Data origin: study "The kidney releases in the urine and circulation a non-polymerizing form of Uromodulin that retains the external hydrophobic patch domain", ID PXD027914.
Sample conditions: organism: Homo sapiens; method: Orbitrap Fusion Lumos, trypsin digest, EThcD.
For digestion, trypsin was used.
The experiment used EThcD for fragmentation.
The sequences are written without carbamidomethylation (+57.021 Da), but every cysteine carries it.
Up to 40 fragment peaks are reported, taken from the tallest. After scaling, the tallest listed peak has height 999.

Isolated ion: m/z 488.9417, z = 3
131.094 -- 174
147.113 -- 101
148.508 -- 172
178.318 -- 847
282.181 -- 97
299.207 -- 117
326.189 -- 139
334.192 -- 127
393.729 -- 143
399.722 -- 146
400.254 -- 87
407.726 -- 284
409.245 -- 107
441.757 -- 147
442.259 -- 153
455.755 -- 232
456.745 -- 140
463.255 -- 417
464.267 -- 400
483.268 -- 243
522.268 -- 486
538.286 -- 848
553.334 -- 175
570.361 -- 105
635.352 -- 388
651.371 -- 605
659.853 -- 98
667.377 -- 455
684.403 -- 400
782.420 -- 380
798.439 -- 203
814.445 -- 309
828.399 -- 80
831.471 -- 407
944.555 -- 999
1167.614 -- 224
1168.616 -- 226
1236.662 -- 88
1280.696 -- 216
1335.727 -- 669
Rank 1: APITVANFIEYVK
Assignment confidence: medium, 75%
Competing matches: APLTVANFIEYVK (very low, 25%)
Observed mass: 1463.803 Da
Peak annotations for the first candidate: 131.094: z1, 147.113: y1, 282.181: b3, 299.207: c3, 326.189: y5²⁺, 399.722: y6²⁺, 400.254: c4, 409.245: y3, 456.745: y7²⁺, 483.268: parent-NH3³⁺, 522.268: z4, 538.286: y4, 553.334: b6, 570.361: c6, 635.352: z5, 651.371: y5, 667.377: b7, 684.403: c7, 782.420: z6, 798.439: y6, 814.445: b8, 831.471: c8, 944.555: c9, 1167.614: z10, 1168.616: z10+H, 1236.662: c11, 1280.696: z11, 1335.727: c12